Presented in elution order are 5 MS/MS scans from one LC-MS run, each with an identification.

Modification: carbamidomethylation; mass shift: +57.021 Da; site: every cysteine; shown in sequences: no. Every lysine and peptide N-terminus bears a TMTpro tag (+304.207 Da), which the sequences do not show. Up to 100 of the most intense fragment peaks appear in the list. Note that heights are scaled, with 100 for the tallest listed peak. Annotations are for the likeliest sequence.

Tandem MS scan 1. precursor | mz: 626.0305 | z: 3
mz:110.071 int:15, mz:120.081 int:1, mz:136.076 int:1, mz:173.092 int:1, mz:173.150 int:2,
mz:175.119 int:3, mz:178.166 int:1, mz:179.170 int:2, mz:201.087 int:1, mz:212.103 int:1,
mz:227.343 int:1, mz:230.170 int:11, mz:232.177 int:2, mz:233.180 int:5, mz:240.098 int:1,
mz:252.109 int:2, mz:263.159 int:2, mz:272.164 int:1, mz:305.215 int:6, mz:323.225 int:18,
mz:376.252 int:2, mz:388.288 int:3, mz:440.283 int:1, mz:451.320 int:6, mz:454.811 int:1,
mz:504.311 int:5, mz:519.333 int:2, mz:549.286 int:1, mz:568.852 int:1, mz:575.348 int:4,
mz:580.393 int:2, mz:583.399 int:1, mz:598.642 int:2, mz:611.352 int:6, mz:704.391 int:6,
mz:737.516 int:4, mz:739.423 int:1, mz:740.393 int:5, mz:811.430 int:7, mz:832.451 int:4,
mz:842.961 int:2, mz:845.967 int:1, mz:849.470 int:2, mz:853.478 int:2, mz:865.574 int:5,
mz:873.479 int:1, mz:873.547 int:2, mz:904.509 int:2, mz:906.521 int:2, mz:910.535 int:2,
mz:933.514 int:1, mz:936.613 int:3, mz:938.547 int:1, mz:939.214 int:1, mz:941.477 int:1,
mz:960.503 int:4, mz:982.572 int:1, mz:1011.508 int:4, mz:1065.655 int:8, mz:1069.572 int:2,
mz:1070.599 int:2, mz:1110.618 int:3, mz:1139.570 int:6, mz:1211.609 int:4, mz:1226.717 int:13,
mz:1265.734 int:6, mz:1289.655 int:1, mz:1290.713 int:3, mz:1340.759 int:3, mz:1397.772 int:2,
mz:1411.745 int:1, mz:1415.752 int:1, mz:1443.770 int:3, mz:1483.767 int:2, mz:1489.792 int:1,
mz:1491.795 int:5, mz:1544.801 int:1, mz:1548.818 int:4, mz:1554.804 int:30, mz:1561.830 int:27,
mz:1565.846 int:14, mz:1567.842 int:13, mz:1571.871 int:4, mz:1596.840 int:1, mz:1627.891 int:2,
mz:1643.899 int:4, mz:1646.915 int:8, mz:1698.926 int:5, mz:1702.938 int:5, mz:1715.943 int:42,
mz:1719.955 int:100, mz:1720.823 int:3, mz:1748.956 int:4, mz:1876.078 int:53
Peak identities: 305.215 is whole tag; 451.320 is y1; 568.852 is b5^2; 611.352 is y2; 737.516 is b1; 740.393 is y3; 811.430 is y4; 865.574 is b2; 936.613 is b3; 938.547 is parent^2; 1011.508 is y6; 1065.655 is b4; 1139.570 is y7; 1265.734 is b6; 1876.078 is parent
Matches:
1. KQAEAECK, probability 90%

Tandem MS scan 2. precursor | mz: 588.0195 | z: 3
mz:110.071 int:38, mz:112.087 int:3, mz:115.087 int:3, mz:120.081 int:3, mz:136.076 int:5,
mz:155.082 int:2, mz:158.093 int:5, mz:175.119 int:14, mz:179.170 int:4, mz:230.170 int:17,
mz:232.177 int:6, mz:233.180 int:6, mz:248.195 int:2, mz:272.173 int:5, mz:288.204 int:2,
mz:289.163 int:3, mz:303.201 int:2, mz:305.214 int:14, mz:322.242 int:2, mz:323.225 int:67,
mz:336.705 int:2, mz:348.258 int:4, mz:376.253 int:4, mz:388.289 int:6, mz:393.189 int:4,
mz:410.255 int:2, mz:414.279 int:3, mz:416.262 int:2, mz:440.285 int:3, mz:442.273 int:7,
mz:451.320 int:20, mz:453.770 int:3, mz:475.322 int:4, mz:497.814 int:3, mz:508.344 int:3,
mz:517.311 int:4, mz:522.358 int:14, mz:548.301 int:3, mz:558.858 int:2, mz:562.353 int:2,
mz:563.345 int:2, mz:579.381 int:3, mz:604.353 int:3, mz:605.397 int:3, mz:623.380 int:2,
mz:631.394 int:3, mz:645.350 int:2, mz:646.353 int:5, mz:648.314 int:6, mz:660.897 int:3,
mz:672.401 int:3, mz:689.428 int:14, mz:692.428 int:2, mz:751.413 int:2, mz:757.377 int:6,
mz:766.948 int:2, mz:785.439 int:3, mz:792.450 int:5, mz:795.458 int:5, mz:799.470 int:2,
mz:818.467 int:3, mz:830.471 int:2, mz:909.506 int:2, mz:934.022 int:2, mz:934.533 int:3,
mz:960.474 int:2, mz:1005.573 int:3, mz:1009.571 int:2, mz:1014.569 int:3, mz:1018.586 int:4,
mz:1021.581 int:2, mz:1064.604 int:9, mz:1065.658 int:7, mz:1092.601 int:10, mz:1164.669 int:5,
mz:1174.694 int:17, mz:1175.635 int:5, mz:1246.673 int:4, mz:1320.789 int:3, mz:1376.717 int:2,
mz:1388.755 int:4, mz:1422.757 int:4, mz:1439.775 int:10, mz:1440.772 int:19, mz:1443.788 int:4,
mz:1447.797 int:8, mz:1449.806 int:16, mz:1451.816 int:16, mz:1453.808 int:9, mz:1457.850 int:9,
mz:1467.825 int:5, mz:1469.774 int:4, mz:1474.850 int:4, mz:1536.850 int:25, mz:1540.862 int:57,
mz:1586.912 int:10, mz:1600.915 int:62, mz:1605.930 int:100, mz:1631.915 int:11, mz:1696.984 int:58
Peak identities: 110.071 is H immonium; 112.087 is R-NH3 immonium; 158.093 is y1-NH3; 175.119 is y1; 288.204 is y2; 305.214 is whole tag; 414.279 is a1; 416.262 is y3; 442.273 is b1; 517.311 is y4; 558.858 is b4^2; 604.353 is y7^2; 623.380 is b5^2; 646.353 is y5; 660.897 is y8^2; 757.377 is y6-H2O; 1320.789 is y8; 1474.850 is b7
Matches:
1. HLKEETQLR, probability 90%

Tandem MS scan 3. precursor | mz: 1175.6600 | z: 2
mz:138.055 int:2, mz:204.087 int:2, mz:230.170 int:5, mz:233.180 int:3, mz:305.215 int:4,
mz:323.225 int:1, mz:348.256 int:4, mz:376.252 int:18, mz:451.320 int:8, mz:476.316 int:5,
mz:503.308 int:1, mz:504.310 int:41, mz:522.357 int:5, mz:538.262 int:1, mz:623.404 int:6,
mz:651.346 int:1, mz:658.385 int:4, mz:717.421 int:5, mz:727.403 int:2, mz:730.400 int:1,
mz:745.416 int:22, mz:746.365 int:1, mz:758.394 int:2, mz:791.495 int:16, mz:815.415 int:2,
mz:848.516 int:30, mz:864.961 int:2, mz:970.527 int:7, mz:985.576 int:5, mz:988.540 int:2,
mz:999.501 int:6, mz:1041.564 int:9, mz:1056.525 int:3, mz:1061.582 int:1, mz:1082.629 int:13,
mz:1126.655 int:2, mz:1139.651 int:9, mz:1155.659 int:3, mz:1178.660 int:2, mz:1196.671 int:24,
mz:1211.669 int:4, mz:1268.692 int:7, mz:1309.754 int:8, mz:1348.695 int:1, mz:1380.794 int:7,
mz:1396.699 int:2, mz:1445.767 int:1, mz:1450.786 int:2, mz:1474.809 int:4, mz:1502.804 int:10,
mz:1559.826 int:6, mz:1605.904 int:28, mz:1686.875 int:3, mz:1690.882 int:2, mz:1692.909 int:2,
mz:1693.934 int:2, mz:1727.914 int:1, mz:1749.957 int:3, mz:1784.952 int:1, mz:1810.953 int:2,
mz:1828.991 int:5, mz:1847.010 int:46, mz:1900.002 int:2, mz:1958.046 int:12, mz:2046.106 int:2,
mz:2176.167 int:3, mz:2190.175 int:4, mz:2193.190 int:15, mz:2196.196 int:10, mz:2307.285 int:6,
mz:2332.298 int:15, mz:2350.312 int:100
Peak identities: 305.215 is whole tag; 348.256 is a1; 376.252 is b1; 451.320 is y1; 476.316 is a2; 504.310 is b2; 522.357 is y2; 538.262 is int(PGSPQA); 623.404 is y3; 658.385 is b4; 717.421 is a5; 727.403 is b5-H2O; 745.416 is b5; 791.495 is y5; 848.516 is y6; 970.527 is b7; 985.576 is y7; 1041.564 is b8; 1082.629 is y8; 1139.651 is y9; 1178.660 is y10-H2O; 1196.671 is y10; 1211.669 is b10; 1268.692 is b11; 1309.754 is y11; 1380.794 is y12; 1474.809 is a13; 1502.804 is b13; 1559.826 is b14; 1605.904 is y14; 1727.914 is b16; 1749.957 is y16; 1810.953 is b17-H2O; 1847.010 is y17; 1900.002 is b18; 1958.046 is y18-NH3; 2350.312 is parent
Matches:
1. AQPGSPQALGGPHGPATAK, probability 99%

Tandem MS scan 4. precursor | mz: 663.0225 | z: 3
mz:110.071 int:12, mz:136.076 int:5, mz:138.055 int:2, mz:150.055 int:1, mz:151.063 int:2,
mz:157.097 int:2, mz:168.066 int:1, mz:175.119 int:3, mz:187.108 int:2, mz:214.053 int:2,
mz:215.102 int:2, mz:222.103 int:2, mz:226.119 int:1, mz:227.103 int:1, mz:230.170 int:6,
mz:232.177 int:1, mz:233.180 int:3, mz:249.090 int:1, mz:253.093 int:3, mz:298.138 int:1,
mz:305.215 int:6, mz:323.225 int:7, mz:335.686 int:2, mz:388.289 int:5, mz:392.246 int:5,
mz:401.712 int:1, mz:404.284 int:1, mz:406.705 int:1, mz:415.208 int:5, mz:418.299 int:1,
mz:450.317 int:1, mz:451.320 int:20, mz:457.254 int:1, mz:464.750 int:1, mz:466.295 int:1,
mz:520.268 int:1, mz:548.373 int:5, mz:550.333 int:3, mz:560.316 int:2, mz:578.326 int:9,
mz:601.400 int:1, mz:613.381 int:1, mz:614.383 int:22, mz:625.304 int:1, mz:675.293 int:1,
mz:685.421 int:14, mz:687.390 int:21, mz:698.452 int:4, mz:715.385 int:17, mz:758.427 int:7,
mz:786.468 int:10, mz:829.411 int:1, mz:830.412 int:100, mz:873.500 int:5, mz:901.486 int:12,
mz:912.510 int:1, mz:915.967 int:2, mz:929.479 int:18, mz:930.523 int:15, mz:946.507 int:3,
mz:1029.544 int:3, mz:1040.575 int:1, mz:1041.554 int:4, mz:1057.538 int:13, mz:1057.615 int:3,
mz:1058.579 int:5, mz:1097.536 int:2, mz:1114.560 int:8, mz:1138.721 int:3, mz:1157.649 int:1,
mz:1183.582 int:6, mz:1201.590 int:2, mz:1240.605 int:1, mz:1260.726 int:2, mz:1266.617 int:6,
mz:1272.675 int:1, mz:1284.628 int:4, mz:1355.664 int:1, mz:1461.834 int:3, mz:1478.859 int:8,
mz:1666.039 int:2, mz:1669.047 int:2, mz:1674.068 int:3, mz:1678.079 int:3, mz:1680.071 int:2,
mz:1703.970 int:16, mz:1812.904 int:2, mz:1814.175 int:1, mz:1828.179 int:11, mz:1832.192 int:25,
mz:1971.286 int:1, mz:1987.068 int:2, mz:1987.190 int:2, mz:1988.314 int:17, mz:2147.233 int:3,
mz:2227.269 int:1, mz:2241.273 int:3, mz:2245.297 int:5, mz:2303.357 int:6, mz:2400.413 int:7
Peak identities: 110.071 is H immonium; 136.076 is Y immonium; 187.108 is int(DV-CO); 215.102 is int(DV); 253.093 is int(HD); 305.215 is whole tag; 392.246 is b1; 406.705 is b4-H2O^2; 451.320 is y1; 457.254 is y6-NH3^2; 520.268 is b6-H2O^2; 550.333 is a2; 560.316 is b2-H2O; 578.326 is b2; 614.383 is y2; 685.421 is y3; 687.390 is a3; 715.385 is b3; 786.468 is y4; 830.412 is b4; 873.500 is y5; 901.486 is a5; 912.510 is y6-H2O; 929.479 is b5; 930.523 is y6; 1029.544 is a6; 1040.575 is y7-H2O; 1041.554 is y7-NH3; 1057.538 is b6; 1058.579 is y7; 1097.536 is b7-NH3; 1114.560 is b7; 1157.649 is y8; 1183.582 is b8-H2O; 1201.590 is b8; 1272.675 is y9; 1284.628 is b9-H2O; 1355.664 is b10-H2O
Matches:
1. SWHDVQGSTAYK, probability 99%

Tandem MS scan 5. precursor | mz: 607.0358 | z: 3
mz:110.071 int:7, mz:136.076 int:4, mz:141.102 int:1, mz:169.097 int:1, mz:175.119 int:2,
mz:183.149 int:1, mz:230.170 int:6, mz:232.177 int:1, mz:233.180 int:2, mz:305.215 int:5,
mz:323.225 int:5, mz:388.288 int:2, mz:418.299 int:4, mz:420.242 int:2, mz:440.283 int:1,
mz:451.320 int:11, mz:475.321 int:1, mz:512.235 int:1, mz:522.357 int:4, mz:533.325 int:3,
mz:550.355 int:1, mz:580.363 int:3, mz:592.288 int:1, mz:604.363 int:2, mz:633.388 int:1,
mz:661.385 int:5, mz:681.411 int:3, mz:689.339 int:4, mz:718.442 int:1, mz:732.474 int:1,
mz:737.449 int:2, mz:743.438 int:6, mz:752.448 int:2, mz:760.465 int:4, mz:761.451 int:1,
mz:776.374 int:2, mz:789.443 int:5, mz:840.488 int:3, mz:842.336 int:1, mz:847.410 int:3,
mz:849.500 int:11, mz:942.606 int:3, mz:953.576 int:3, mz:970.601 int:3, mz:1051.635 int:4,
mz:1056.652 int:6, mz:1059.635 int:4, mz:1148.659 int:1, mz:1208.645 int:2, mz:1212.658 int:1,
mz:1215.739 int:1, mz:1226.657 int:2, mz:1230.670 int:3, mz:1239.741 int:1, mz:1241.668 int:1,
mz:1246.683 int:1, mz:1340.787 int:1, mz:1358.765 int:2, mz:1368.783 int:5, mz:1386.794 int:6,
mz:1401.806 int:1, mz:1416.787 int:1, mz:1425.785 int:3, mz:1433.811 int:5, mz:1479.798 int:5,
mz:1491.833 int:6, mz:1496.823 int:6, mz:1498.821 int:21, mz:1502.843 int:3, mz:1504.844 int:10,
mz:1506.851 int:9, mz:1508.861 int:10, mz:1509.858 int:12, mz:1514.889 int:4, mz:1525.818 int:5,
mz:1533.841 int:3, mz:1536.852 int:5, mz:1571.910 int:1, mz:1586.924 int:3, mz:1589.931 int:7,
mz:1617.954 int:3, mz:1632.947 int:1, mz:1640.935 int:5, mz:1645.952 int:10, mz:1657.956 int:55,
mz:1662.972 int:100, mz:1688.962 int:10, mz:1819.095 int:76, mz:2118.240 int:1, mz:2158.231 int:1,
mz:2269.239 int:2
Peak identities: 305.215 is whole tag; 418.299 is b1; 451.320 is y1; 475.321 is b2; 580.363 is y2; 604.363 is b3; 681.411 is y3; 732.474 is a4; 743.438 is b4-NH3; 752.448 is y4; 760.465 is b4; 840.488 is b5-NH3; 849.500 is y5; 942.606 is a6; 953.576 is b6-NH3; 970.601 is b6; 1059.635 is y7; 1215.739 is y8; 1239.741 is b9; 1340.787 is a10; 1368.783 is b10; 1401.806 is y10; 1819.095 is parent
Matches:
1. LGERPLPATEK, probability 90%

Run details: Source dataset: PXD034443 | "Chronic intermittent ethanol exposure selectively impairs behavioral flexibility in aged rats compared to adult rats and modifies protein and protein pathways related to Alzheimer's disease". Sample: Rattus norvegicus. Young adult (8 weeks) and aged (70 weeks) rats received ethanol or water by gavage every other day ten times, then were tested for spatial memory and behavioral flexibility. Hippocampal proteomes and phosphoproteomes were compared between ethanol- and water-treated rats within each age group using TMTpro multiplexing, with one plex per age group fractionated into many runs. Cleavage enzyme: trypsin. The instrument used was Q Exactive HF.